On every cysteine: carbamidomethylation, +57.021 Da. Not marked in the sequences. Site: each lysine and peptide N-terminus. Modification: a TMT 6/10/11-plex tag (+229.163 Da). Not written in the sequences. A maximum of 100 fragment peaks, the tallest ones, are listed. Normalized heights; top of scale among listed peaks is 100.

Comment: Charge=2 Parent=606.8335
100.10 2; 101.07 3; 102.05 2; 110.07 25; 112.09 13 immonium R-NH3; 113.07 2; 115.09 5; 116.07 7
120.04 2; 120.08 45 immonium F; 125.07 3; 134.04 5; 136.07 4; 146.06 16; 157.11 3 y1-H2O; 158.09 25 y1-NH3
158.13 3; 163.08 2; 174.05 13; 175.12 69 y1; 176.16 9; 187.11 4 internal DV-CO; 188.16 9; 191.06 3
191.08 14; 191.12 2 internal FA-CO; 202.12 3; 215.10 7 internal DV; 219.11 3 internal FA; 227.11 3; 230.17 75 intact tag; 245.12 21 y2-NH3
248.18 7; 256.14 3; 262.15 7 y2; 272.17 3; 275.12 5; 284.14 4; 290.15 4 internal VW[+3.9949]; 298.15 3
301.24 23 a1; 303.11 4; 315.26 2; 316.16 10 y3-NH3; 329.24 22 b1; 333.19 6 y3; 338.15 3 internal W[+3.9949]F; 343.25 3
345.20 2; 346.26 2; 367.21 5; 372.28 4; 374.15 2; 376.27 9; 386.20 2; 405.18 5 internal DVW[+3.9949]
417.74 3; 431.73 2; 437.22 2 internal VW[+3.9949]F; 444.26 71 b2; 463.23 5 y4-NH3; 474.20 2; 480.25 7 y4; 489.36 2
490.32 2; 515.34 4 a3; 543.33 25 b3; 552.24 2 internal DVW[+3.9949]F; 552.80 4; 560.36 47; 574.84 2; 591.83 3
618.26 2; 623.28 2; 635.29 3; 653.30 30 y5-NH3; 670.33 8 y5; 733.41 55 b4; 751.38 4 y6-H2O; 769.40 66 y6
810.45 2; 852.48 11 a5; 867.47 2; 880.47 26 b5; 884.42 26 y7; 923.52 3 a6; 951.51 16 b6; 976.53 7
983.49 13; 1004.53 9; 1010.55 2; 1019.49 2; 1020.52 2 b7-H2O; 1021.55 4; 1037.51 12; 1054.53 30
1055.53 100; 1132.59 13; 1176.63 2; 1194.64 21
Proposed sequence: VDVW[+3.9949]FASR - 0.90
Molecular formula: C53[13C]4H86N13[15N]O15
Error: +1.9 ppm
Intensity explained: 59%
Bonds covered: 7 of 7
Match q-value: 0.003
Protein: Large ribosomal subunit protein uL6 (NEMVEDRAFT_v1g242566, A7S3C2)
Location: 55-62
Protein's organism: Nematostella vectensis
Neutral mass: 1211.652 Da
Residues whose order the peaks leave open: none

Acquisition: Sample origin: Nematostella vectensis. Conditions of this sample: material: decellularized mesoglea (extracellular matrix). Proteins were subjected to digestion with trypsin. Measurements were performed with Q Exactive as the instrument.